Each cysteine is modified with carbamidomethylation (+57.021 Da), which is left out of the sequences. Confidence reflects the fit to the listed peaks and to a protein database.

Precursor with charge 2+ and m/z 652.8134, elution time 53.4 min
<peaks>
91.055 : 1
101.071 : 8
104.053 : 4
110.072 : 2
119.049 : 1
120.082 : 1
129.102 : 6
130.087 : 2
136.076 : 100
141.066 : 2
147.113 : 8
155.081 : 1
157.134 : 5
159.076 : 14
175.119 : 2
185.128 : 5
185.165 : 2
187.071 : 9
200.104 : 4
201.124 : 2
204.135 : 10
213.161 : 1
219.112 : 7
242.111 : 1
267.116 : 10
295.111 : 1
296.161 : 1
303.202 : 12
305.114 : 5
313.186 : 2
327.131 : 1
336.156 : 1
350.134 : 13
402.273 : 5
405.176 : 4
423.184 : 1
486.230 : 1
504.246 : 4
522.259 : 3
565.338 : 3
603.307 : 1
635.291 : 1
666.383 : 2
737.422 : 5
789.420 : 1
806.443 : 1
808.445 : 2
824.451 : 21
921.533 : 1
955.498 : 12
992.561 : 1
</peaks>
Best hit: DAYMSATYVVGK
Confidence: 99%
Chemical formula: C58H89N13O19S
Error: +0.3 ppm
Backbone bonds with an ion: 10 of 11
Peak assignments: M immonium = 104.053 | y1-H2O = 129.102 | y1-NH3 = 130.087 | Y immonium = 136.076 | y1 = 147.113 | a2 = 159.076 | b2 = 187.071 | y2 = 204.135 | YM-CO internal = 267.116 | YM internal = 295.111 | y3 = 303.202 | ATY internal = 336.156 | b3 = 350.134 | y4 = 402.273 | y5 = 565.338 | y6 = 666.383 | y7 = 737.422 | y8-H2O = 806.443 | y8 = 824.451 | y9 = 955.498

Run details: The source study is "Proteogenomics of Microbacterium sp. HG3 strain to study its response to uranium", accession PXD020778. Species of origin: Microbacterium sp. Experimental condition: strain: HG3. Peptides were generated by digestion with trypsin. Measured on Q Exactive HF.